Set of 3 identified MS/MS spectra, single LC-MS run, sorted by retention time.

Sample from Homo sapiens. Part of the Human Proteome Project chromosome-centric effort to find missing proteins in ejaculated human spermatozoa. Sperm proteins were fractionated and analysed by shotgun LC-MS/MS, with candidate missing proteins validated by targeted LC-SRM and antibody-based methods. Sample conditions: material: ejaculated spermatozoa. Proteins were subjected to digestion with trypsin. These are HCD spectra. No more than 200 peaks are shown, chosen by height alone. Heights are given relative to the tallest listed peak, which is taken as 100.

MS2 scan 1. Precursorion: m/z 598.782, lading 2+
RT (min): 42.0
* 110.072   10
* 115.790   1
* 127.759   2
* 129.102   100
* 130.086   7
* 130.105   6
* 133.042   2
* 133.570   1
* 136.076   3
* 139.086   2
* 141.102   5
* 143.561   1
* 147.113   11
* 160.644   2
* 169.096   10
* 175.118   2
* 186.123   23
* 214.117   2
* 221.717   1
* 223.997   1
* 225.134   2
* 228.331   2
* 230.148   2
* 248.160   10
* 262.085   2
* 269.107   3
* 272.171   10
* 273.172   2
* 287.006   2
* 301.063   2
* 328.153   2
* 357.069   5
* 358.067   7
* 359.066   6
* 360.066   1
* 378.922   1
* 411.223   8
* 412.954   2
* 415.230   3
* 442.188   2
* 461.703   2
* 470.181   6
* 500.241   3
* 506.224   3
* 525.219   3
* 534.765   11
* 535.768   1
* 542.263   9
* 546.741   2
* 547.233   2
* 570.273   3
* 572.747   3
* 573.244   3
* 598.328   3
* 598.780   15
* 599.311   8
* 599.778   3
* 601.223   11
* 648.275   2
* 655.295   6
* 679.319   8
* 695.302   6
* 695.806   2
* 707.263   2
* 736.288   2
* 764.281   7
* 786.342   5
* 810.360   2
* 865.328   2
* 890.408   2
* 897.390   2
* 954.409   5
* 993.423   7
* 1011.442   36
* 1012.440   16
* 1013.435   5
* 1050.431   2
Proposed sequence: GKGGSMHMYTK 99%
Monoisotopic mass: 1195.5478 Da; Precursor neutral mass: 1195.549 Da; Stretches of unproven order: none
Fragment ions:
  129.102 y1-H2O
  1011.442 y9
  186.123 b2
  1012.440 y9 13C
  598.780 precursor++
  147.113 y1
  169.096 b2-NH3
  248.160 y2
  110.072 immonium H
  542.263 y4
  679.319 y5
  411.223 y3
  130.086 y1-NH3
  993.423 y9-H2O
  655.295 b7
  130.105 y1-H2O 13C
  786.342 b8
  1013.435 y9 13C2
  954.409 y8
  570.273 y10++
  506.224 y9++
  269.107 int. MH
  136.076 immonium Y
  328.153 b7++
  897.390 y7
  1050.431 b10
  225.134 b3-H2O
  230.148 y2-H2O
  810.360 y6

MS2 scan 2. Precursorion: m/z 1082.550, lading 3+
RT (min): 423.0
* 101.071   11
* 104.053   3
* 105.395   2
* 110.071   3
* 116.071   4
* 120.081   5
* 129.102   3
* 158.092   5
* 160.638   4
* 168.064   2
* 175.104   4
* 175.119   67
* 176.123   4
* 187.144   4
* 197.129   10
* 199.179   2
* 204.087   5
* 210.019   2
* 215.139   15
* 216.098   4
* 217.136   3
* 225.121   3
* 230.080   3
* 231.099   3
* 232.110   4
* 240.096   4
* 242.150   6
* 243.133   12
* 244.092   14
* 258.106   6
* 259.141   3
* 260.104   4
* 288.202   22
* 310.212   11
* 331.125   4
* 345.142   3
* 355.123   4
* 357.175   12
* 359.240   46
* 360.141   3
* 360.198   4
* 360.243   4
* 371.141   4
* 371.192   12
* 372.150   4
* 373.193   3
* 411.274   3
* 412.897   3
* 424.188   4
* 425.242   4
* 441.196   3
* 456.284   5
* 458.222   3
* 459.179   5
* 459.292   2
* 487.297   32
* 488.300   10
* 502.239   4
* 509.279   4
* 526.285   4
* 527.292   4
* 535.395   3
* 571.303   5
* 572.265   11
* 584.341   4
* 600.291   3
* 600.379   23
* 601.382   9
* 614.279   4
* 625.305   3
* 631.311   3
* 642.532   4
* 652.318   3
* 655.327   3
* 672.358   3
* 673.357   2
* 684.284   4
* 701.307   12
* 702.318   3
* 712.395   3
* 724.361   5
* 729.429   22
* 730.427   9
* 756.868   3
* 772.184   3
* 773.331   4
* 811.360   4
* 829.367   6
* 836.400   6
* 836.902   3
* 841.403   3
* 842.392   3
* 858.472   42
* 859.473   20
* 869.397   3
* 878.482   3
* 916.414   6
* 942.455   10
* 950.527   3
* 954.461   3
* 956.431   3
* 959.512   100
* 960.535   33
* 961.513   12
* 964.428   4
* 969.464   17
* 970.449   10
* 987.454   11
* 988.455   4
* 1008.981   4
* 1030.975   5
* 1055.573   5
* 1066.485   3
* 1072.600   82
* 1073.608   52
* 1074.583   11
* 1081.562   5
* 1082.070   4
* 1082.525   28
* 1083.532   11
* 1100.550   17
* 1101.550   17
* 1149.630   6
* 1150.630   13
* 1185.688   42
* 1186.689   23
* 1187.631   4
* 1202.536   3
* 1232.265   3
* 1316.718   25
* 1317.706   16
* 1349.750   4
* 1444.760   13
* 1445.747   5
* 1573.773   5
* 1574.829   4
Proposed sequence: LTLQDTEDALSQDQLEQMILTEELQAIR picked at isotope +1 90%
Monoisotopic mass: 3243.6181 Da; Precursor neutral mass: 3244.628 Da (M+1 peak); Stretches of unproven order: L1-T2, L3-Q4, E7-D8, S11-E16
Fragment ions:
  959.512 y8
  1072.600 y9
  175.119 y1
  1073.608 y9 13C
  359.240 y3
  858.472 y7
  1185.688 y10
  487.297 y4
  1316.718 y11
  1186.689 y10 13C
  600.379 y5
  288.202 y2
  729.429 y6
  859.473 y7 13C
  1100.550 b10
  1101.550 b10 13C
  969.464 b9-H2O
  215.139 b2
  244.092 int. QD
  1444.760 y12
  357.175 int. LQD
  243.133 int. LE
  371.192 int. QLE
  101.071 immonium Q
  310.212 b3-H2O
  987.454 b9
  970.449 b9-NH3
  488.300 y4 13C
  197.129 b2-H2O
  730.427 y6 13C
  601.382 y5 13C
  258.106 int. EQ
  916.414 b8
  242.150 int. LQ
  158.092 y1-NH3
  571.303 b5
  456.284 b4
  1055.573 y9-NH3
  360.243 y3 13C
  216.098 int. SQ
  260.104 int. QM
  988.455 b9 13C
  240.096 int. EQ-H2O
  187.144 a2
  372.150 int. QDQ
  232.110 int. QM-CO
  584.341 y10-H2O++
  331.125 int. SQD
  176.123 y1 13C
  458.222 int. TLQD
  712.395 y6-NH3
  672.358 b6
  231.099 int. TE
  360.141 int. TEE
  373.193 int. QMI
  225.121 int. LE-H2O
  104.053 immonium M
  345.142 int. QDT
  655.327 b6-NH3
  673.357 b6 13C

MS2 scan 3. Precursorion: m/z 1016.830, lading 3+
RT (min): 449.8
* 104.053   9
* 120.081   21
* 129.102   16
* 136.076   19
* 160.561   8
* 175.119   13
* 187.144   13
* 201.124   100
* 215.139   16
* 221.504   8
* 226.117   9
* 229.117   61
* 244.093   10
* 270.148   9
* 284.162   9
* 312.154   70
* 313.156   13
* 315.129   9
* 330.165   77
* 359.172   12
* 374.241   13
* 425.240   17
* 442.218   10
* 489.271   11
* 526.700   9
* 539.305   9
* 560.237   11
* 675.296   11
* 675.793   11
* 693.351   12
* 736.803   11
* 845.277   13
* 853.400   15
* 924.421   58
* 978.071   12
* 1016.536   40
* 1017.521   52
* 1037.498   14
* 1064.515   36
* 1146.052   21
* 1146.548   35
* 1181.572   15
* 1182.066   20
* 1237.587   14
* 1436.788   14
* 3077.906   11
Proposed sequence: DLTLDQAYSYAVENAKDIIAC[Carbamidomethyl]GFDINK picked at isotope +1 90%
Monoisotopic mass: 3046.4594 Da; Precursor neutral mass: 3047.468 Da (M+1 peak); Stretches of unproven order: D1-L2, L4-Q6, S9-I18, G22-F23, I25-K27
Fragment ions:
  201.124 a2
  330.165 b3
  312.154 b3-H2O
  229.117 b2
  924.421 y8
  1064.515 y19++
  1146.548 y20++ 13C
  120.081 immonium F
  1146.052 y20++
  1182.066 y21++ 13C
  136.076 immonium Y
  425.240 b4-H2O
  215.139 int. LT
  129.102 y1-H2O
  1181.572 y21++
  853.400 y7
  1037.498 y9
  313.156 b3-H2O 13C
  187.144 int. LT-CO
  374.241 y3
  693.351 y6
  489.271 y4
  244.093 int. DQ
  315.129 int. DQA